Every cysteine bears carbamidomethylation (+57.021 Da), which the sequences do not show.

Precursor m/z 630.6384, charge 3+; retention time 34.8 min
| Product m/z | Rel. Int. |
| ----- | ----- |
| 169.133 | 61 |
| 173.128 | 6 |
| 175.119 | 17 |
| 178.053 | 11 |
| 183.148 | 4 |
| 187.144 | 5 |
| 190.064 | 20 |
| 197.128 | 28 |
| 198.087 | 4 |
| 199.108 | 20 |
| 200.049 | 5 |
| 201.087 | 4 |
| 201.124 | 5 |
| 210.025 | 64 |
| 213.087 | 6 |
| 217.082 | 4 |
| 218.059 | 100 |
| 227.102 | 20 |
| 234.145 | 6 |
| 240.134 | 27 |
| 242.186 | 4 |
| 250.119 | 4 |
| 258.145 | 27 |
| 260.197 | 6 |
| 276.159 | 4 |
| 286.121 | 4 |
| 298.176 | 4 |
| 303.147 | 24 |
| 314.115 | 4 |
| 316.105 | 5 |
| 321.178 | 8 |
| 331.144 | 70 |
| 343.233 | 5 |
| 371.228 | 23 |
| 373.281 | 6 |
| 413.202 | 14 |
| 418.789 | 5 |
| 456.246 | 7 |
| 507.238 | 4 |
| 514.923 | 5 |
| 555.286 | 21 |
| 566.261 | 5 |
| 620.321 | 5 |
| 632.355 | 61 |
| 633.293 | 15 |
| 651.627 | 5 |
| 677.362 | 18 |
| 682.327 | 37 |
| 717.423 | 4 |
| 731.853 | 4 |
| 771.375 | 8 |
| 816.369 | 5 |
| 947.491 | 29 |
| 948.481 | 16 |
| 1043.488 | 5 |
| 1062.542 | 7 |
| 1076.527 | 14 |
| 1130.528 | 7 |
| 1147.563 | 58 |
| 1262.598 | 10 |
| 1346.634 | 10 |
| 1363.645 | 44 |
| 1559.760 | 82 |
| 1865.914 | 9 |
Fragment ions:
y2	234.145
y3	321.178
y5	507.238
y6	620.321
y9	947.491
y10	1076.527
y11	1147.563
y12	1262.598
y13	1363.645
y13^2	682.327
y14^2	731.853
y15	1559.760
b2	218.059
b3	331.144
y11-NH3	1130.528
y13-NH3	1346.634
y15-H2O^2	771.375
b2-H2O	200.049
a2	190.064
a3	303.147
int PV-CO	169.133
int VT-CO	173.128
int PV	197.128
int AE	201.087
int VT	201.124
int TD	217.082
int PVT	298.176
int PVTD	413.202
First choice: CGIPVTDAEGNRLGESSK [secure, 99%]
Molecular formula: C76H128N24O30S
Error: -0.8 ppm
Matched intensity: 59%
Bonds covered: 12 of 17
Measured neutral mass: 1888.893 Da
Residues whose order the peaks leave open: C1-G2, G10-R12, G14-E15, S17-K18

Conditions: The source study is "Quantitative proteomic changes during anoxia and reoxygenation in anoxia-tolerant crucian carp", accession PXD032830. Sample details: organism: Carassius carassius. The protease used was trypsin. Measurements were performed with Q Exactive as the instrument.